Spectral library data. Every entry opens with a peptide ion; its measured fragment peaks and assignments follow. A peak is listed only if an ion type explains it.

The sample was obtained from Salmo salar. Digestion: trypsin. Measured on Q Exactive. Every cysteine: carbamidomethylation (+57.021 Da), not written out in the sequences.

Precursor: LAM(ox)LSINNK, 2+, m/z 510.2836
575.313 (100) = y5
375.198 (82) = y3
688.399 (79) = y6
157.134 (77) = a2
332.165 (47) = b3
185.128 (45) = b2
261.156 (42) = y2
358.171 (33) = y3-NH3
835.434 (30) = y7
488.282 (28) = y4
906.469 (18) = y8
842.467 (10) = y8-CH4SO
Confidence: 0.99

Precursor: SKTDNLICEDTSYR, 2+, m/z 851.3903
930.361 (100) = y7
1043.448 (87) = y8
526.259 (53) = y4
216.134 (49) = b2
1486.657 (42) = y12
1270.584 (35) = y10
1156.529 (28) = y9
432.207 (12) = b4
175.118 (11) = y1
642.301 (11) = b6-NH3
842.885 (9) = parent-NH3^2+
913.345 (8) = y7-NH3
1385.579 (7) = y11
641.295 (6) = y5
331.125 (6) = int(TDN)
444.209 (6) = int(TDNL)
198.124 (6) = b2-H2O
659.330 (5) = b6
299.172 (5) = b3-H2O
Confidence: 0.99

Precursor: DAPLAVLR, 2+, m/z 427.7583
458.308 (100) = y4
571.392 (66) = y5
183.149 (48) = int(PL-CO)
668.444 (45) = y6
159.076 (29) = a2
334.727 (22) = y6^2+
175.119 (19) = y1
211.144 (15) = int(PL)
387.271 (13) = y3
282.181 (11) = int(APL)
271.177 (9) = y2-NH3
288.202 (7) = y2
187.071 (5) = b2
381.248 (4) = int(PLAV)
651.414 (2) = y6-NH3
Confidence: 0.99

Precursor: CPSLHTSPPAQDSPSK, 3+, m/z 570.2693
829.403 (100) = y8
463.730 (83) = y9^2+
926.458 (64) = y9
418.230 (57) = y4
331.197 (56) = y3
732.351 (49) = y7
644.290 (36) = y6-NH3
415.207 (25) = y8^2+
298.136 (25) = b5^2+
661.313 (24) = y6
383.170 (22) = b7-H2O^2+
596.264 (20) = int(PPAQDS)
533.260 (20) = y5
195.113 (18) = int(PP)
412.184 (18) = int(PAQD)
400.223 (18) = y4-H2O
595.266 (18) = b5
509.236 (17) = int(PPAQD)
440.194 (16) = b4-H2O
567.270 (16) = a5
230.097 (13) = a2
185.092 (13) = int(PS)
167.082 (13) = int(PS-H2O)
Confidence: 0.99